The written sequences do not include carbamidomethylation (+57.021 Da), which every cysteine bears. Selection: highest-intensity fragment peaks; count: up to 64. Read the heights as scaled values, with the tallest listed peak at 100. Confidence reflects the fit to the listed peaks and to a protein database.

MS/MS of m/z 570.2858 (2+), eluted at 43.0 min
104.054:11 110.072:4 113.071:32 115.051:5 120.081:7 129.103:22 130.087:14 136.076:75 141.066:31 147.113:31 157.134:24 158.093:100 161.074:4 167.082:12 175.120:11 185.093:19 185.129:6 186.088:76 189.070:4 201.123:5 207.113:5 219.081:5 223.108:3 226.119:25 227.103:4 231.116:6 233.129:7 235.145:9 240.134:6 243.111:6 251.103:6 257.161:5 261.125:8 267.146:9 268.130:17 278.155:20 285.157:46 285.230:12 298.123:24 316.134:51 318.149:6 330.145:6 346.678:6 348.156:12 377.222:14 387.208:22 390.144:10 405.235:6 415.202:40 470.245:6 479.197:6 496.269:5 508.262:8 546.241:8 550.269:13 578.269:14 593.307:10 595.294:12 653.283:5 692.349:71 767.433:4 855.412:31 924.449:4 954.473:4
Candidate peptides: {"NAVYPSMVMK": "high, 99%"}
Mods: none
Elemental formula: C50H82N12O14S2
Theoretical neutral mass: 1138.5515 Da
Intensity explained: 72%
Backbone bonds with an ion: 8 of 9
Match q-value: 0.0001
Protein: Ig-like domain-containing protein (HMPREF9195_01375, A0AA87TGB8)
Precursor neutral mass: 1138.557 Da
Peak labels:
- 104.054: M immonium
- 129.103: y1-H2O
- 130.087: y1-NH3
- 136.076: Y immonium
- 147.113: y1
- 158.093: a2
- 167.082: internal PS-H2O
- 185.093: internal PS
- 186.088: b2
- 219.081: internal SM
- 231.116: internal MV
- 257.161: a3
- 261.125: y2-NH3
- 267.146: b3-H2O
- 268.130: b3-NH3
- 278.155: y2
- 285.157: b3
- 298.123: internal PSM-H2O
- 316.134: internal PSM
- 318.149: internal SMV
- 330.145: internal YPS-H2O
- 346.678: y6^2+
- 348.156: internal YPS
- 377.222: y3
- 415.202: internal PSMV
- 479.197: internal YPSM
- 508.262: y4
- 546.241: internal PSMVM
- 578.269: y5-NH3
- 595.294: y5
- 692.349: y6
- 855.412: y7
- 954.473: y8

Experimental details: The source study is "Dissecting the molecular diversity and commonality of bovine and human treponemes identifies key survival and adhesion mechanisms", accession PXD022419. Experimental condition: organism: Treponema sp. T19; material: cell pellet. The digesting enzyme was trypsin. Source instrument: Q Exactive.